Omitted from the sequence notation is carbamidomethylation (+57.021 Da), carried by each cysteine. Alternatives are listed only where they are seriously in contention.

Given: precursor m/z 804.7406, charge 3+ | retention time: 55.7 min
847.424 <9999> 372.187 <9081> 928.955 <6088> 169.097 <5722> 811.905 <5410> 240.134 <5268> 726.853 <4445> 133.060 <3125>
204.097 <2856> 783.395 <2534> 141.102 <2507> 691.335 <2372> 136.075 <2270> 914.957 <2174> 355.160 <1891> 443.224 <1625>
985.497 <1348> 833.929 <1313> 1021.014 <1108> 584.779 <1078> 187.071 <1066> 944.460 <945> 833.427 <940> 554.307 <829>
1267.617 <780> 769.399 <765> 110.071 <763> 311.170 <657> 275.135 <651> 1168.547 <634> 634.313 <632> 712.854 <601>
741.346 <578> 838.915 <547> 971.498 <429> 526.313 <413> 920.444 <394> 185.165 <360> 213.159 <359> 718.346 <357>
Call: IVGFHGFADSHVNALGAYIAPAAN (99%)
Modifications: none; Formula: C111H162N30O31; Precursor error: -0.9 ppm; Backbone bonds with an ion: 15 of 23; Order not shown by the fragments: I1-V2, G3-H5, G6-D9, S10-H11, A17-Y18
Peak annotations: 110.071 imm(H), 133.060 y(1), 136.075 imm(Y), 141.102 internal AP-28, 169.097 internal AP, 185.165 a(2), 187.071 y(2)-17, 204.097 y(2), 213.159 b(2), 240.134 internal APA, 275.135 y(3), 311.170 internal APAA, 355.160 y(4)-17, 372.187 y(4), 443.224 y(5), 526.313 a(5), 554.307 b(5), 584.779 b(11)^2, 634.313 b(12)^2, 691.335 b(13)^2, 718.346 b(14)-17^2, 726.853 b(14)^2, 783.395 b(15)^2, 811.905 b(16)^2, 838.915 b(17)-17^2, 847.424 y(9), 920.444 b(18)-17^2, 928.955 b(18)^2, 944.460 b(9), 985.497 b(19)^2, 1021.014 b(20)^2, 1168.547 b(11), 1267.617 b(12)

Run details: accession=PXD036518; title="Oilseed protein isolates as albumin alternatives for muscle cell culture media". Alkaline extraction (pH 12.5), acid precipitation (pH 4.5), resolubilization at pH 7.2, 3 kDa ultrafiltration; DTT/IAA, S-trap trypsin digestion; nanoLC C18 100-min gradient, Orbitrap Exploris 480 DDA. Sample details: organism: Brassica napus; material: rapeseed protein isolate; extract: alkaline extraction, acid precipitation, soluble at pH 7.2, ultrafiltration 3 kDa. Digestion enzyme: trypsin. The spectra come from Orbitrap Exploris 480, and fragmentation was by HCD.